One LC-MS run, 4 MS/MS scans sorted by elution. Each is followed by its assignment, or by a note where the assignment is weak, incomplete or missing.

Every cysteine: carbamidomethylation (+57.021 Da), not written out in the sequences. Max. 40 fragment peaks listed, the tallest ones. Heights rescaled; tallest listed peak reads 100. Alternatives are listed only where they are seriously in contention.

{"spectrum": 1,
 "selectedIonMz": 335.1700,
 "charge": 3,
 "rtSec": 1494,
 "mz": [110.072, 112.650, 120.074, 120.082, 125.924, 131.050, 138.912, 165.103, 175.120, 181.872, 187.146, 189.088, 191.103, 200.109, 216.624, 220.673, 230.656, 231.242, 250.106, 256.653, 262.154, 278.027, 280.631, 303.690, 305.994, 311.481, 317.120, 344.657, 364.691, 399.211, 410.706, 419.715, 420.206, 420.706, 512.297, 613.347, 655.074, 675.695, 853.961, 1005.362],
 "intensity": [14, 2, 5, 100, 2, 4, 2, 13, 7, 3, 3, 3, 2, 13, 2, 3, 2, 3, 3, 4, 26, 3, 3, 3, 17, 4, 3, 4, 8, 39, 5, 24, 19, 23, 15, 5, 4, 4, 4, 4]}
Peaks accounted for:
- imm(H), 110.072
- imm(F), 120.082
- y1, 175.120
- y3-H2O(2+), 191.103
- y3(2+), 200.109
- y4(2+), 256.653
- y2, 262.154
- y6(2+), 364.691
- y3, 399.211
- y7-H2O(2+), 419.715
- y7-NH3(2+), 420.206
- y4, 512.297
- y5, 613.347
Interpretation: FQDTLHSR
How sure: 0.90
Could also be: none close
Formula: C43H66N14O14
Protein match: Bone morphogenetic protein 1 (BMP1, P13497)
Stretches of unproven order: F1-Q2

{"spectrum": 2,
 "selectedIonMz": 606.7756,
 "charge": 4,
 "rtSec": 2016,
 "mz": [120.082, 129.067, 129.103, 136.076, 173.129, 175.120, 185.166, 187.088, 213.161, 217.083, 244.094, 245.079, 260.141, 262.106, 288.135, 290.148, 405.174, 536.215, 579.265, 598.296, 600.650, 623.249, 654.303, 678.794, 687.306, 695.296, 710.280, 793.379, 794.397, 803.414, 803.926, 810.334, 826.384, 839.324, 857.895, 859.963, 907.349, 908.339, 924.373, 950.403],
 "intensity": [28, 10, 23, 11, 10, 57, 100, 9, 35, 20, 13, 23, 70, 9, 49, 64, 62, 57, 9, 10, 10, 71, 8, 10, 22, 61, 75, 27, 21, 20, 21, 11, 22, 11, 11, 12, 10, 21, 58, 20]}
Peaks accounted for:
- internal GA, 129.067
- imm(Y), 136.076
- y1, 175.120
- a2, 185.166
- b2, 213.161
- internal TD, 217.083
- internal N[Deamidated]GA, 244.094
- internal ED, 245.079
- y2, 290.148
- y3, 405.174
- y4, 536.215
- y5, 623.249
- y6, 710.280
- b14(2+), 793.379
- y7, 839.324
- b15(2+), 857.895
Interpretation: IVN[Deamidated]GAYKHEDLQTDESSMDDR
How sure: 0.70
Could also be: IVNGAYKHEDLQ[Deamidated]TDESSMDDR, probability 0.15
Protein match: Ran-binding protein 10 (RANBP10, Q6VN20)

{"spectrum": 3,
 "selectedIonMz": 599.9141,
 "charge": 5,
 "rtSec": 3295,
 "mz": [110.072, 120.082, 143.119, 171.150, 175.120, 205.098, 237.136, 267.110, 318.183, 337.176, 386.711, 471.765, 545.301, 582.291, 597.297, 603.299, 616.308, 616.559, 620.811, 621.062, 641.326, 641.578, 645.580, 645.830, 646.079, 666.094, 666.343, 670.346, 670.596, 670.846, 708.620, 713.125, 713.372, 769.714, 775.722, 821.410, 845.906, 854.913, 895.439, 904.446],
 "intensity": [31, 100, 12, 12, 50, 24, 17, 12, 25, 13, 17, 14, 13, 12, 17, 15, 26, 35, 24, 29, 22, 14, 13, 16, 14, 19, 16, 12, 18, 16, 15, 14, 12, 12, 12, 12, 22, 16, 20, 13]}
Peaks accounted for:
- imm(H), 110.072
- imm(F), 120.082
- y1, 175.120
- b2, 205.098
- internal VH, 237.136
- internal HE, 267.110
- b3, 318.183
- b10(2+), 545.301
- y9-H2O(2+), 582.291
- y14(3+), 603.299
- y13-H2O(2+), 845.906
- y13(2+), 854.913
- y14-H2O(2+), 895.439
- y14(2+), 904.446
Interpretation: FGIVVHELGHVVGFWHEHTRPDRDR
How sure: 0.90
Could also be: none close
Formula: C136H199N43O35
Protein match: Bone morphogenetic protein 1 (BMP1, P13497)
Stretches of unproven order: F1-G2, V4-H10, G13-D24

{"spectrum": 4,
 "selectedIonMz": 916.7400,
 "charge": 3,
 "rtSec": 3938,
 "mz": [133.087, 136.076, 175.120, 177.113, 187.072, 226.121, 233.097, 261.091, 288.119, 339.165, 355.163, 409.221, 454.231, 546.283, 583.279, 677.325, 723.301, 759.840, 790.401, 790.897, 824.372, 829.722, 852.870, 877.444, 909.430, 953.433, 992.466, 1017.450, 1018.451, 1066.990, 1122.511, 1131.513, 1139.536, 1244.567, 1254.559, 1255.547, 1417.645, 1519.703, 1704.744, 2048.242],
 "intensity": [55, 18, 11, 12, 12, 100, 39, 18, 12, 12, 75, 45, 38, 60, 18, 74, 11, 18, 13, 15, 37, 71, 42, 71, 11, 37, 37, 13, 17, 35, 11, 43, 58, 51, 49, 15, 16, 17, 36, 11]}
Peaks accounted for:
- imm(Y), 136.076
- y1, 175.120
- internal GE, 187.072
- a2, 233.097
- b2, 261.091
- internal GET, 288.119
- y5(2+), 339.165
- y3, 409.221
- y4, 546.283
- y5, 677.325
- y12(2+), 759.840
- y6, 790.401
- y13(2+), 824.372
- y14(2+), 852.870
- y7, 877.444
- y15(2+), 909.430
- y8, 992.466
- y17(2+), 1017.450
- y18(2+), 1066.990
- y9-NH3, 1122.511
- y19(2+), 1131.513
- y9, 1139.536
- y21(2+), 1244.567
- y10, 1254.559
- y11, 1417.645
- y14, 1704.744
Interpretation: MEPQ[Deamidated]EVESLGETYDFDSIMHYAR
How sure: 0.80
Could also be: MEPQEVESLGETYDFDSIMHYAR picked at isotope +1, probability 0.15
Protein match: Bone morphogenetic protein 1 (BMP1, P13497)

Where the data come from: Sample species: Homo sapiens. Digestion protease: trypsin. Ion dissociation was performed by HCD.